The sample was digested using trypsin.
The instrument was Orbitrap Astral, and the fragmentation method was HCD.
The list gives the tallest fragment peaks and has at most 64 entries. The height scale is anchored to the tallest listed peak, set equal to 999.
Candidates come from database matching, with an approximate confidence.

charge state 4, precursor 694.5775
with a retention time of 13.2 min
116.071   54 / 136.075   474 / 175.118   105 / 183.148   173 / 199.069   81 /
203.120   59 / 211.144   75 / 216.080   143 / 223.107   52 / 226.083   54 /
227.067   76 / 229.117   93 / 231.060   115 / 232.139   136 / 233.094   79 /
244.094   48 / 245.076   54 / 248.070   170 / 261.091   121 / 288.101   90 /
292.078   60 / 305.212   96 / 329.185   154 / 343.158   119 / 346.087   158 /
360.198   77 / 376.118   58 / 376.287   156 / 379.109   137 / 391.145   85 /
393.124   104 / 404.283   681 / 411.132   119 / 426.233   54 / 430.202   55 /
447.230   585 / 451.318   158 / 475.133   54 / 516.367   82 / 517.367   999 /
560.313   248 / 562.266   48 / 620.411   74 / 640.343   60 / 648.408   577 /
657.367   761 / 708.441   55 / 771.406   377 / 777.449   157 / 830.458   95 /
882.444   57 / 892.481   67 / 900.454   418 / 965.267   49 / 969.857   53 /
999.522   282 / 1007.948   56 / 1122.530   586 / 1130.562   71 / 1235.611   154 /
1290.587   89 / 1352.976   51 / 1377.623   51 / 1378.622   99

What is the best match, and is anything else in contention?
1. [TMTpro]-VLMEDDDLYSC[Carbamidomethyl]MVENPISQGR (prob. 99%)

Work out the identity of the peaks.
Y immonium (136.075); y1 (175.118); int PI-CO (183.148); int PI (211.144); int EN-H2O (226.083); int ED-H2O (227.067); int DL (229.117); int DD (231.060); y2 (232.139); int ME-CO (233.094); int EN (244.094); int ED (245.076); int SC[Carbamidomethyl] (248.070); int ME (261.091); int C[Carbamidomethyl]M (292.078); whole tag (305.212); y6++ (329.185); int VEN (343.158); int DDD (346.087); y3 (360.198); int MED (376.118); a1 (376.287); int SC[Carbamidomethyl]M (379.109); int C[Carbamidomethyl]MV (391.145); int YSC[Carbamidomethyl]-H2O (393.124); b1 (404.283); int YSC[Carbamidomethyl] (411.132); int PISQ (426.233); y4-NH3 (430.202); y4 (447.230); int EDDD (475.133); b2 (517.367); y5 (560.313); a3 (620.411); y6-NH3 (640.343); b3 (648.408); y6 (657.367); y7 (771.406); b4 (777.449); y8-H2O (882.444); b5 (892.481); y8 (900.454); y9 (999.522); b7 (1122.530); y10 (1130.562); b8 (1235.611); y11 (1290.587); y12 (1377.623)